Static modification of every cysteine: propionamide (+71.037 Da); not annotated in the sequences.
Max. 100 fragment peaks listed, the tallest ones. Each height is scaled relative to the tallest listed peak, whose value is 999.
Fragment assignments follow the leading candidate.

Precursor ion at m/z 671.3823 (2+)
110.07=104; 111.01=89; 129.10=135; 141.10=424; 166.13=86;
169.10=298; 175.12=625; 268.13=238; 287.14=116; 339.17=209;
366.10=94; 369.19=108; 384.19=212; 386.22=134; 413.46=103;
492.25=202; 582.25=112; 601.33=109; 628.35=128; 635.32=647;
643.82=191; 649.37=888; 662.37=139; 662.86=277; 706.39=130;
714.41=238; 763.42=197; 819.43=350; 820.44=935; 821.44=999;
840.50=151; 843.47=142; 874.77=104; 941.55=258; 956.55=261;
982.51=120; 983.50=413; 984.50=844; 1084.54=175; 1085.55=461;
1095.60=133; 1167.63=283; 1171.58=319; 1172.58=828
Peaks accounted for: 175.12 y1 | 601.33 y5 | 714.41 y6 | 843.47 y7 | 956.55 y8 | 386.22 b3 | 628.35 b5 | 840.50 b7 | 941.55 b8 | 1167.63 b10 | 287.14 y2-NH3 | 384.19 y3-NH3 | 369.19 b3-NH3 | 662.37 precursor-H2O++ | 662.86 precursor-NH3++
Possible sequences:
1. TQRLEIVTPER | very high
Mods: none
Precursor mass error: +6.6 ppm
Precursor neutral mass: 1340.750 Da

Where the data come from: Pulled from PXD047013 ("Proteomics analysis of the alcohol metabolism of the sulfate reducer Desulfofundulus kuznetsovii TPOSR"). Taxon: Desulfofundulus sp. TPOSR. Conditions of this sample: strain: TPOSR (DSM 110707); genome: GCF_011393055.1; material: cells; treatment: lactate (20 mM) as electron donor; time: mid-exponential phase. Protein cleavage by trypsin. The measurements used Orbitrap Exploris 480 as the mass spectrometer and HCD for fragmentation.